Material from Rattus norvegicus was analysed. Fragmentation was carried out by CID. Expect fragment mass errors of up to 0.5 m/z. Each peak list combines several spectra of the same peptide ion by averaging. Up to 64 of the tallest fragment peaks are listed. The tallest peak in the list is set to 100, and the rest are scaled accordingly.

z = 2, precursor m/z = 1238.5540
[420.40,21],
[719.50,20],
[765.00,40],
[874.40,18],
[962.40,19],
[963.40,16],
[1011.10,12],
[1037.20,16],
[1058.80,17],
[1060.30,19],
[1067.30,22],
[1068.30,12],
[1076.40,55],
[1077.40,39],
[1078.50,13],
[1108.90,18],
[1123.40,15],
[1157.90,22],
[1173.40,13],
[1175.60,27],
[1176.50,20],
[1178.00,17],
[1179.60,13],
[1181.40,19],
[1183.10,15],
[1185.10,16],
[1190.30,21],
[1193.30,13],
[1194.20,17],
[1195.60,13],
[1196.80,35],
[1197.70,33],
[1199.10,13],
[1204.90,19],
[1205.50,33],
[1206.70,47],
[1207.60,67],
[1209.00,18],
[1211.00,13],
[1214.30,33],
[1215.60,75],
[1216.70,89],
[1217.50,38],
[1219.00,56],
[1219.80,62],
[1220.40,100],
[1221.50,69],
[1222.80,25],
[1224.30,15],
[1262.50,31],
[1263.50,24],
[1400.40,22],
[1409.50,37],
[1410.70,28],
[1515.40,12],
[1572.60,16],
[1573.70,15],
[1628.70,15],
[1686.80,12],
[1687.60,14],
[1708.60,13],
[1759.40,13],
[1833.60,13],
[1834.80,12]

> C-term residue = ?
Lysine, i.e. K.

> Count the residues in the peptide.
21 amino acid residues.

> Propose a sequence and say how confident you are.
LEDVADM[Oxidation]NYFSVNNEGEIC[Carbamidomethyl]IK [0.99]

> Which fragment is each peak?
- 719.50: y6
- 962.40: y8
- 1067.30: b9
- 1068.30: b9 isotope
- 1076.40: y9
- 1077.40: y9 isotope
- 1175.60: y10
- 1176.50: y10 isotope
- 1214.30: b10
- 1262.50: y11
- 1263.50: y11 isotope
- 1400.40: b12
- 1409.50: y12
- 1410.70: y12 isotope
- 1572.60: y13
- 1573.70: y13 isotope
- 1628.70: b14
- 1686.80: y14
- 1833.60: y15

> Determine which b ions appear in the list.
b9, b10, b12 and b14.

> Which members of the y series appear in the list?
y6, y8, y9, y10, y11, y12, y13, y14 and y15.

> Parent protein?
Long-chain-fatty-acid--CoA ligase 5 (Acsl5, O88813), residues 476 to 496.